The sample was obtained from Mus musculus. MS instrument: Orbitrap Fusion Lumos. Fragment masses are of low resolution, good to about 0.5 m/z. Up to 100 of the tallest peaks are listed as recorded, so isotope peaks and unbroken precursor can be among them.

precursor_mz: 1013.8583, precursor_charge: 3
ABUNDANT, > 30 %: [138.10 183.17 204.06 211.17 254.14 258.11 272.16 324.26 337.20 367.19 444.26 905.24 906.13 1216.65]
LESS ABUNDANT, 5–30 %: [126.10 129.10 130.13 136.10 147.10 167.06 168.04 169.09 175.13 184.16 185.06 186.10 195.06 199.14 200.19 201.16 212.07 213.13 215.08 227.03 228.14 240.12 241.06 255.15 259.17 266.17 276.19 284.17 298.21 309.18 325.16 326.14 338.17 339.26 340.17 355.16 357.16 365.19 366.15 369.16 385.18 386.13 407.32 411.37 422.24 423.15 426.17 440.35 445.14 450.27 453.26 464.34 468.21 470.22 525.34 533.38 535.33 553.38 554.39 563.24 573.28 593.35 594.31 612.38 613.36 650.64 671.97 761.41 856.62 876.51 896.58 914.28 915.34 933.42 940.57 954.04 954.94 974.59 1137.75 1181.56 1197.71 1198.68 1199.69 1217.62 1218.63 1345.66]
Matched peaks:
| m/z | ion |
|---|---|
| 147.10 | y1 |
| 276.19 | y2 |
| 444.26 | y4 |
| 612.38 | y6 |
| 933.42 | y9 |
| 954.04 | y19(2+) |
| 258.11 | b2 |
| 355.16 | b3 |
| 468.21 | b4 |
| 129.10 | y1-H2O |
| 1216.65 | y13-H3PO4 |
| 1345.66 | y14-H3PO4 |
| 240.12 | b2-H2O |
| 337.20 | b3-H2O |
| 450.27 | b4-H2O |
| 905.24 | y19-H3PO4(2+) or y18(2+) |
| 1181.56 | y24(2+) or y25-H3PO4(2+) |
| 445.14 | y4+i |
| 613.36 | y6+i |
Candidates, best first:
- EQPLLPSSLPAPPAVVEPAGRPGS[Phospho]PAPAEK (confident, 99%)
Modified residues: phosphorylation on S24 | Molecular formula: C133H216N35O44P | Theoretical neutral mass: 3038.5478 Da | Mass error: +1.7 ppm | Intensity explained: 26% | Bonds covered: 9 of 29 | Source protein: Potassium channel subfamily K member 4 (Kcnk4, O88454) | Species: Mus musculus | Precursor neutral mass: 3038.553 Da